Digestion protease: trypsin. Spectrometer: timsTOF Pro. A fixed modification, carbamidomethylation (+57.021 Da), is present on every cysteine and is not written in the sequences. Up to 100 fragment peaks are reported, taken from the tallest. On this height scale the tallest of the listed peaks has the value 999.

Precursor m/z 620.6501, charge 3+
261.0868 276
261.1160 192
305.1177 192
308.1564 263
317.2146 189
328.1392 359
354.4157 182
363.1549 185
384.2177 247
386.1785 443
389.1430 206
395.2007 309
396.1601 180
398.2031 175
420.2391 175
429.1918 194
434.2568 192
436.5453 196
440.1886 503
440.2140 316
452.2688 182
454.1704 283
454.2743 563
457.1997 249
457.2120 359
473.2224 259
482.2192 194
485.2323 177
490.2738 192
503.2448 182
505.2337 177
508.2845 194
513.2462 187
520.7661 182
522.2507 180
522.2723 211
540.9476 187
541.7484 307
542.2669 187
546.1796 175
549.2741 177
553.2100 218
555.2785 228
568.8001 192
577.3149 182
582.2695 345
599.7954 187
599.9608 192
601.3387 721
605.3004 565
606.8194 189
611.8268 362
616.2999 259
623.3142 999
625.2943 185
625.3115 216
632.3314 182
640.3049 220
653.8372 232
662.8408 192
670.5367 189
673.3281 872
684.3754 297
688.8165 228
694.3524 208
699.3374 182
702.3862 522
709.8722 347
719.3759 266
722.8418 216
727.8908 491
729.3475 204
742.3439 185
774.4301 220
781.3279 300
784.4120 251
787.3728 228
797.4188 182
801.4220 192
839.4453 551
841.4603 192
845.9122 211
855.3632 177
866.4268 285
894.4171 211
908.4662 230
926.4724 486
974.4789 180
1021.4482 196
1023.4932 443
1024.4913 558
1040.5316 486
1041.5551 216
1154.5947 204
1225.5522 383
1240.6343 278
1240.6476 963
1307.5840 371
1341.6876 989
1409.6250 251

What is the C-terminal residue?
Residue: lysine (K).

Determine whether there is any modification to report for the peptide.
No, none to report.

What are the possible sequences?
YNQLTSINSHTFHGLK (confident, 99%)

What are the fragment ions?
261.0868: b2-NH3, 317.2146: y3, 386.1785: HTF internal, 389.1430: b3-NH3, 440.1886: NSHT internal, 454.2743: y4, 520.7661: y9²⁺, 568.8001: y10-NH3²⁺, 577.3149: y10²⁺, 601.3387: y5, 611.8268: y11-H2O²⁺, 662.8408: y12-NH3²⁺, 684.3754: y6-H2O, 702.3862: y6, 719.3759: y13-NH3²⁺, 727.8908: y13²⁺, 839.4453: y7, 908.4662: y8-H2O, 926.4724: y8, 1023.4932: y9-NH3, 1024.4913: y9-NH3 isotope, 1040.5316: y9, 1240.6476: y11, 1341.6876: y12
Likely interfering peptide: HTIVGDYTDGKGPDWAK [z=3] - 508.2845: b5, 623.3142: b6, 673.3281: y6, 801.4220: y7, 1409.6250: y13